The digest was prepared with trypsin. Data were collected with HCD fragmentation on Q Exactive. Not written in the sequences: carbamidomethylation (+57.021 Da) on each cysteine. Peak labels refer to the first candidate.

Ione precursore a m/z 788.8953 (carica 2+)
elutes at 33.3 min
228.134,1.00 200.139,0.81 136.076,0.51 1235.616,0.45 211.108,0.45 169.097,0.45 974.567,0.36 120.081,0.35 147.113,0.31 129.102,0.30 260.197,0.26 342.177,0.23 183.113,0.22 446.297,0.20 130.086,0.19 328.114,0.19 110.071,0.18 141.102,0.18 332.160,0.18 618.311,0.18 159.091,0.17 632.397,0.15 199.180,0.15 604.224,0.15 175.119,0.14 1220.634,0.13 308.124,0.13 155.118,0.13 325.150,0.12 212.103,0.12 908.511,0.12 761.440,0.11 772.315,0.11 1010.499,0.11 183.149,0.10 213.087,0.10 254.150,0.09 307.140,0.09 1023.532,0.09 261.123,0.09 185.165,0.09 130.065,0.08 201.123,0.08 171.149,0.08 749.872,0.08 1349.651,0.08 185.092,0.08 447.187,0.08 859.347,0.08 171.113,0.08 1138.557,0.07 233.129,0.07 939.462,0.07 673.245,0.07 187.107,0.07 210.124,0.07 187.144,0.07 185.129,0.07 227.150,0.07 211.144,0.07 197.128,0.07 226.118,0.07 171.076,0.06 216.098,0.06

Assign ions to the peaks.
immonium F 120.081; y1-H2O 129.102; y1-NH3 130.086; y1 147.113; internal SV-H2O 169.097; internal PD-CO 185.092; internal SV 187.107; a2 200.139; b2-H2O 210.124; b2-NH3 211.108; internal NP 212.103; internal PD 213.087; b2 228.134; y2 260.197; b3-NH3 325.150; internal PDD 328.114; b3 342.177; y4 446.297; internal PDDFE 604.224; y11(2+) 618.311; y6 632.397; y7 761.440; y8 908.511; y9 1023.532; y10 1138.557; y11 1235.616; y12 1349.651

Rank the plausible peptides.
NLNPDDFESVSVLK (confident)

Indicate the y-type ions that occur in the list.
y1, y2, y4, y6, y7, y8, y9, y10, y11 and y12.

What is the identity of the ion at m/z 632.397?
Ion: y6. m/z: 632.397. Corresponds to the last 6 residues (SVSVLK), charge 1+.